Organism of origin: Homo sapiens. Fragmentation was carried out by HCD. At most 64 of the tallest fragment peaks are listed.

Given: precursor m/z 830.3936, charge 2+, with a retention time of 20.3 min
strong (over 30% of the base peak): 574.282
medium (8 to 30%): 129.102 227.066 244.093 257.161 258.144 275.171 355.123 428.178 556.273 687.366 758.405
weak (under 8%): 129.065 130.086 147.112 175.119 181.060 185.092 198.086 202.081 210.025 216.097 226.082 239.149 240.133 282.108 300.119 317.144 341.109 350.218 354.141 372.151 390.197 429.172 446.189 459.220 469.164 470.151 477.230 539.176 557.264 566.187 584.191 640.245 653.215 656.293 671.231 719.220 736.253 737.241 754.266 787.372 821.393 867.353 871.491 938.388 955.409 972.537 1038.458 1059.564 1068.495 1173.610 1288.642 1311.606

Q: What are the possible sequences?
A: QDQDNSTLALPSDQK
Estimated confidence: almost certain
Also possible: none

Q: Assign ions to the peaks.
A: {"129.102": "y1-H2O", "130.086": "y1-NH3", "147.112": "y1", "185.092": "internal PS", "202.081": "internal NS", "216.097": "a2", "226.082": "b2-H2O", "227.066": "b2-NH3", "244.093": "b2", "257.161": "y2-H2O", "258.144": "y2-NH3", "275.171": "y2", "282.108": "internal PSD-H2O", "300.119": "internal PSD", "354.141": "b3-H2O", "355.123": "b3-NH3", "372.151": "b3", "390.197": "y3", "428.178": "internal PSDQ", "459.220": "y4-H2O", "469.164": "b4-H2O", "470.151": "b4-NH3", "477.230": "y4", "556.273": "y5-H2O", "574.282": "y5", "584.191": "b5-NH3", "671.231": "b6-NH3", "687.366": "y6", "758.405": "y7", "821.393": "parent-H2O^2", "871.491": "y8", "955.409": "b9-H2O", "972.537": "y9", "1059.564": "y10", "1068.495": "b10-H2O", "1173.610": "y11", "1288.642": "y12"}

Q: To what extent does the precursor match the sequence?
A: The calculated m/z is 830.3947, so the error is -1.3 ppm.

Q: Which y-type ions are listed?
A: y1, y2, y3, y4, y5, y6, y7, y8, y9, y10, y11 and y12.

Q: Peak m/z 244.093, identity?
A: The identity of the m/z 244.093 peak is b2: the first 2 residues (QD), charge 1+.

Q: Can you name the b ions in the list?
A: b2 and b3.